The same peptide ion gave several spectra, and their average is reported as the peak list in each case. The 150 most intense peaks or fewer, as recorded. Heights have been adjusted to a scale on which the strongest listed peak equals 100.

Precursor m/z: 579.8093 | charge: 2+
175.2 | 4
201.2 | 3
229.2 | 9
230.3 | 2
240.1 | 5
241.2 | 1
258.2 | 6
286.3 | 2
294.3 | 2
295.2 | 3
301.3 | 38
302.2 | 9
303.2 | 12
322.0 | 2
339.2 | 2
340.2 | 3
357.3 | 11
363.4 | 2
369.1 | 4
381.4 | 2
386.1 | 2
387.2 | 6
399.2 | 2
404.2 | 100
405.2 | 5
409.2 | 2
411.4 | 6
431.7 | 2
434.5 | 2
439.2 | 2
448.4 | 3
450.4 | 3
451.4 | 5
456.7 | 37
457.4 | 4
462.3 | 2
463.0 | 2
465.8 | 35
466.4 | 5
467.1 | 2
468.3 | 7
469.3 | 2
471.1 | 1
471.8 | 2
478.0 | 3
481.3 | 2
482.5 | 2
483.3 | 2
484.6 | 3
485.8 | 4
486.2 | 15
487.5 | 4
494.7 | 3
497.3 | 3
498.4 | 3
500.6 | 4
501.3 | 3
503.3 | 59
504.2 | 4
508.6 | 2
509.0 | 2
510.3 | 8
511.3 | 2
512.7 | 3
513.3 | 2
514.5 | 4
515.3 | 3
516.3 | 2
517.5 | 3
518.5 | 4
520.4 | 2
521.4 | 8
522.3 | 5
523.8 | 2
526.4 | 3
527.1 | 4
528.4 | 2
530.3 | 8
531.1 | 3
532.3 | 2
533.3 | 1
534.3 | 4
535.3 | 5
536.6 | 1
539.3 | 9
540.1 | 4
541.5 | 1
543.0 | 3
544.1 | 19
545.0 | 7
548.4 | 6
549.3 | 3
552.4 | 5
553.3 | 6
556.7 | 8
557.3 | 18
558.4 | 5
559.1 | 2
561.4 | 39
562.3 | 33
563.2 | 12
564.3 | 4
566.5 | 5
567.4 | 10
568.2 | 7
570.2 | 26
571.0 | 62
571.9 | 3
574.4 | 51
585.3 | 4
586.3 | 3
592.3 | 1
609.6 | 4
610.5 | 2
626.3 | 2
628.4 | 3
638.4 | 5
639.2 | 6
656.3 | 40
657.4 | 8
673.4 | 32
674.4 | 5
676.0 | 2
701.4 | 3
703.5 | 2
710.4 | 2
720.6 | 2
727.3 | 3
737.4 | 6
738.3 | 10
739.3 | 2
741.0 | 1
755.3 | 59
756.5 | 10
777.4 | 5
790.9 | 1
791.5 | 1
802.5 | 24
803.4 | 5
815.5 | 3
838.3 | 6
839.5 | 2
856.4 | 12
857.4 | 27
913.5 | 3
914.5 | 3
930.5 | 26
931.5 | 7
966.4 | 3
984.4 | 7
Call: VEQEVAVTQR (confidence 0.99)
Formula: C48H83N15O18
Calculated mass: 1157.6041 Da
Intensity explained: 53%
Bond coverage: 8 of 9
Source protein: U3 small nucleolar RNA-associated protein 15 (utp15, O94365)
Position in protein: 472-481
Species: Schizosaccharomyces pombe
Labelled peaks: 175.2 y1+; 201.2 a2+; 229.2 b2+; 303.2 y2+; 339.2 b3-H2O+; 340.2 b3-NH3+; 357.3 b3+; 387.2 y3-NH3+; 404.2 y3+; 405.2 y3+ iso1; 465.8 y8++; 468.3 b4-H2O+; 469.3 b4-H2O+ iso1; 486.2 b4+; 503.3 y4+; 504.2 y4+ iso1; 521.4 y9-H2O++; 557.3 y5-NH3+ or a5+; 571.0 prec-H2O++; 574.4 y5+; 585.3 b5+; 656.3 b6+; 657.4 b6+ iso1; 673.4 y6+; 674.4 y6+ iso1; 737.4 b7-H2O+; 738.3 b7-NH3+; 739.3 b7-NH3+ iso1; 755.3 b7+; 802.5 y7+; 803.4 y7+ iso1; 856.4 b8+; 913.5 y8-NH3+; 930.5 y8+; 931.5 y8+ iso1; 984.4 b9+

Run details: This one is from Schizosaccharomyces pombe. Precursors were fragmented using CID. Fragment masses are of low resolution, good to about 0.5 m/z.